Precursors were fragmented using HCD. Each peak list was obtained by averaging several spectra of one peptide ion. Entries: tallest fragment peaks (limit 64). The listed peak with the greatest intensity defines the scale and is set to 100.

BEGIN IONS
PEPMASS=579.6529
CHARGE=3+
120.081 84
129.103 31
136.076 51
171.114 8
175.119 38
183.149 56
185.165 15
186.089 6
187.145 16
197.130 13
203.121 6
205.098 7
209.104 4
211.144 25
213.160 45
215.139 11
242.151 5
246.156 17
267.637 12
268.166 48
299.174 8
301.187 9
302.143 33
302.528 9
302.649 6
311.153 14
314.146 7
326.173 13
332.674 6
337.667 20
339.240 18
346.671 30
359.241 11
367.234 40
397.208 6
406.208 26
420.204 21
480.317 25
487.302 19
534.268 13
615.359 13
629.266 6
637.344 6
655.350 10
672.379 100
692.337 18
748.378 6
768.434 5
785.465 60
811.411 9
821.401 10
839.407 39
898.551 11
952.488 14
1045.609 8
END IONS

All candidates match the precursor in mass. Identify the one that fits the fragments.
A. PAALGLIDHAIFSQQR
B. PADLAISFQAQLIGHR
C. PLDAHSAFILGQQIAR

PLDAHSAFILGQQIAR, candidate C. In terms of matched b and y ions, the counts are 1 for A, 2 for B and 20 for C.

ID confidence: almost certain, 99%
Annotated peaks:
mz,ion
120.081,Imm-F
171.114,internal LG
175.119,y1
183.149,a2
186.089,internal GQ
209.104,internal AH
211.144,b2
242.151,internal QI
246.156,y2
267.637,b5^2+
299.174,internal LGQ
311.153,b6^2+
314.146,internal GQQ
326.173,b3
337.667,b7-H2O^2+
346.671,b7^2+
359.241,y3
397.208,b4
420.204,b8^2+
487.302,y4
534.268,b5
615.359,y5
655.350,y6-NH3
672.379,y6
692.337,b7
768.434,y7-NH3
785.465,y7
811.411,a8
821.401,b8-H2O
839.407,b8
898.551,y8
952.488,b9
1045.609,y9